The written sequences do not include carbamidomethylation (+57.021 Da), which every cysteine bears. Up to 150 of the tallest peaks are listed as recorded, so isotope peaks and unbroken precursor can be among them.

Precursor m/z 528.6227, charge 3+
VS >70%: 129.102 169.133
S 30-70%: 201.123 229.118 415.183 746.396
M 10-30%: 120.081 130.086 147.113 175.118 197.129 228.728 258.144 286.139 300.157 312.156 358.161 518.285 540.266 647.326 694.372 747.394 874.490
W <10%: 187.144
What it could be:
  PVDLDAVKVELEEK, probability 99%
Mods: none
Molecular formula: C70H118N16O25
Calculated mass: 1582.8454 Da
Explained intensity: 87%
Bonds covered: 8 of 13
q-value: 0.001
Source protein: Pyruvate carboxylase 1 (pyc-1, O17732)
Residues: 980-993
Species: Caenorhabditis elegans
Order not fixed by the main ion series: P1-V2, L4-D5, A6-V7, L11-E13
Marked peaks: y1-H2O (129.102) | y1-NH3 (130.086) | y1 (147.113) | a2 (169.133) | b2 (197.129) | internal-DL-CO (201.123) | internal-DL (229.118) | y2-H2O (258.144) | internal-DAV (286.139) | internal-LDA (300.157) | b3 (312.156) | internal-DLDA (415.183) | y4 (518.285) | b5 (540.266) | y5 (647.326) | y12++ (694.372) | y6 (746.396) | y6 isotope (747.394) | y7 (874.490)

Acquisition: Sampled organism(s): Caenorhabditis elegans. Sample details: material: whole animals, neuronal proteins labelled by TurboID; genotype: pan-neuronal pkc-1(A160E) gain of function; pan-neuronal TurboID; time: young adult; extract: streptavidin-enriched proteins, total peptides. Proteins were proteolysed with trypsin. Mass spectrometer: Q Exactive HF. Fragmentation method: HCD.